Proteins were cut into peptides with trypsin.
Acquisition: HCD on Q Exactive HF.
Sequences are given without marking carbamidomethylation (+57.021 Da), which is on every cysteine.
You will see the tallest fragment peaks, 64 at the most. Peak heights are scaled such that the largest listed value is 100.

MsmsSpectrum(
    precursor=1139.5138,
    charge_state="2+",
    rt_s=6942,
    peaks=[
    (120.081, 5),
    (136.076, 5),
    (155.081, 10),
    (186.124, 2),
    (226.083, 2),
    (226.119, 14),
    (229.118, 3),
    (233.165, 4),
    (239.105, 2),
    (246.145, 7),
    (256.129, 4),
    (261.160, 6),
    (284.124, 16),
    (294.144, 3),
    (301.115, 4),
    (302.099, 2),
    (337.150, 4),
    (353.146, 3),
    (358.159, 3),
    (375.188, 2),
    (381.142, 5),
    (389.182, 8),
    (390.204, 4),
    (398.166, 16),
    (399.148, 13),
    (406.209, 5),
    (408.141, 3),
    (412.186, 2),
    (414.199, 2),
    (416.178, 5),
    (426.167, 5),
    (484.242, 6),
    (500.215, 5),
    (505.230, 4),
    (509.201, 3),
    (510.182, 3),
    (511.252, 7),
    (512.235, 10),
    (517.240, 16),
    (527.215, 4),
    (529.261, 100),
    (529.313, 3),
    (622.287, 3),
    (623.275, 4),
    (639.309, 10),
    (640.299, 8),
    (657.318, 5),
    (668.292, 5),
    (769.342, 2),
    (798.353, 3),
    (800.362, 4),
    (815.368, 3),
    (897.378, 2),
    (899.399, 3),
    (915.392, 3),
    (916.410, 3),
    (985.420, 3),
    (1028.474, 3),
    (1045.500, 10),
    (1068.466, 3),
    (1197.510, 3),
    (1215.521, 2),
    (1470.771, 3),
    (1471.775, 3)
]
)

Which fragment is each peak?
246.145 (y(2) +NL) | 375.188 (y(3) +E) | 529.261 (y(5) +PG) | 657.318 (y(6) +Q) | 1045.500 (y(9) +PQY) | 261.160 (b(2) +FL) | 390.204 (b(3) +E) | 505.230 (b(4) +D) | 668.292 (b(5) +Y) | 815.368 (b(6) +F) | 916.410 (b(7) +T) | 229.118 (y(2)-NH3) | 358.159 (y(3)-NH3) | 414.199 (y(4)-H2O) | 511.252 (y(5)-H2O) | 512.235 (y(5)-NH3) | 639.309 (y(6)-H2O) | 640.299 (y(6)-NH3) | 1028.474 (y(9)-NH3) | 985.420 (b(8)-H2O) | 1215.521 (b(10)-H2O) | 233.165 (a(2)) | 155.081 (int. PG) | 226.119 (int. PQ) | 284.124 (int. PGE) | 301.115 (int. GEN) | 389.182 (int. PQY) | 398.166 (int. PGEN) | 408.141 (int. EDY) | 412.186 (int. YFT) | 426.167 (int. DYF) | 517.240 (int. PQYQ) | 527.215 (int. DYFT) | 120.081 (Imm-F) | 136.076 (Imm-Y)

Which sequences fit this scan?
FLEDYFTSTEPQYQPGENL
Estimated confidence: 99%

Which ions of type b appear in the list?
b2, b3, b4, b5, b6 and b7.